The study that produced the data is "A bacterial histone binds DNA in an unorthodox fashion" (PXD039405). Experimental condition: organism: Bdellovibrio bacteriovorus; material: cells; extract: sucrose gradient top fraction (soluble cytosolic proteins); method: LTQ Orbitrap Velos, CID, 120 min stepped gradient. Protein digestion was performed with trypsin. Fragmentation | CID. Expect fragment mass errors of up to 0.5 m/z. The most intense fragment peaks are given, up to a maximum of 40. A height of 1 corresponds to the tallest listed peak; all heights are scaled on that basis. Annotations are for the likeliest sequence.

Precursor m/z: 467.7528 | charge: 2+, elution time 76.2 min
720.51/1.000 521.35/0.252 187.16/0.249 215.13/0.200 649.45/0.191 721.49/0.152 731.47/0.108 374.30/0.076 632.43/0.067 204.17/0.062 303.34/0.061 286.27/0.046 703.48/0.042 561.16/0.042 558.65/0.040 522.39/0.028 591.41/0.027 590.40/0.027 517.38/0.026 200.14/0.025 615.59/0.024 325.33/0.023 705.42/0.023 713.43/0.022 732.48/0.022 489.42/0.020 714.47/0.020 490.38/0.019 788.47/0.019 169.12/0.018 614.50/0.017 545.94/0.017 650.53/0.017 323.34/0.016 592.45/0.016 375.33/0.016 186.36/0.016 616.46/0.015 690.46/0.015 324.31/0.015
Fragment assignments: a2 or y2-NH3 187.16; y2 204.17; b2 215.13; y3 303.34; y6++ 325.33; y4 374.30; y4 isotope 375.33; y5 521.35; y5 isotope 522.39; y6 649.45; y6 isotope 650.53; b7-H2O 713.43; y7 720.51; y7 isotope 721.49; b7 731.47; b7 isotope 732.48; b8 788.47
Proposed peptides: {"DVAQFAVGK": "very high"}
Modified residues: none
Molecular formula: C42H67N11O13
Theoretical neutral mass: 933.4920 Da
Backbone bonds with an ion: 7 of 8
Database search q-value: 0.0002
Species: Bdellovibrio bacteriovorus
Precursor neutral mass: 933.491 Da